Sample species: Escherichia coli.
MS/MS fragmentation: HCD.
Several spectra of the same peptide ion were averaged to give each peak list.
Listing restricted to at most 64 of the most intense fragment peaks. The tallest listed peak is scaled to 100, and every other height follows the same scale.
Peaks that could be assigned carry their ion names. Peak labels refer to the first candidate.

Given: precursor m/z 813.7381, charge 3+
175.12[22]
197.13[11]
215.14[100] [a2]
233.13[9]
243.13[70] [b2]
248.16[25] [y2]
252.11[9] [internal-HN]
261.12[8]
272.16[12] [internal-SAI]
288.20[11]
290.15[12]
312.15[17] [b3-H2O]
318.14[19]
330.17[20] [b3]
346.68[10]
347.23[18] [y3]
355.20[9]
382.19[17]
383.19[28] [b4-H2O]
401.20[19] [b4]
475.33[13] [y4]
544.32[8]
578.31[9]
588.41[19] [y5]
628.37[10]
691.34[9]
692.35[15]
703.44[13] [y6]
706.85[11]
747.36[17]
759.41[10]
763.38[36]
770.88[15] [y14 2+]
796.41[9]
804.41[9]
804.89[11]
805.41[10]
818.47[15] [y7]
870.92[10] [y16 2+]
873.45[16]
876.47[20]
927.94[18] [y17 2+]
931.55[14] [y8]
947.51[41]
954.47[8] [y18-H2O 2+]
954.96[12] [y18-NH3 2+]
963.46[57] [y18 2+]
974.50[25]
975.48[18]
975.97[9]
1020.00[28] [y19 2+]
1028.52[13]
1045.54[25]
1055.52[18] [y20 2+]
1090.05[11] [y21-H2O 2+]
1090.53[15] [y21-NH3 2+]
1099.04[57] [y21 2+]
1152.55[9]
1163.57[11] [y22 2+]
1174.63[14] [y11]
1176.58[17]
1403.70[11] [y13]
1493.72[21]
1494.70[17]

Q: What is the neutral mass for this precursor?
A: In daltons, 2438.192, from (m/z − 1.00728) × 3.

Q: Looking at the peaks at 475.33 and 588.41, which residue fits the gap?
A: The gap comes to 113.08. The residue that fits is leucine or isoleucine (L/I), residue mass 113.08.

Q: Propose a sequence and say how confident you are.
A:
1. LESAIANAEHNDGADIDDLKVTK (99%)

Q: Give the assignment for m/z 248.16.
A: The peak at m/z 248.16 is y2: the last 2 residues (TK), charge 1+.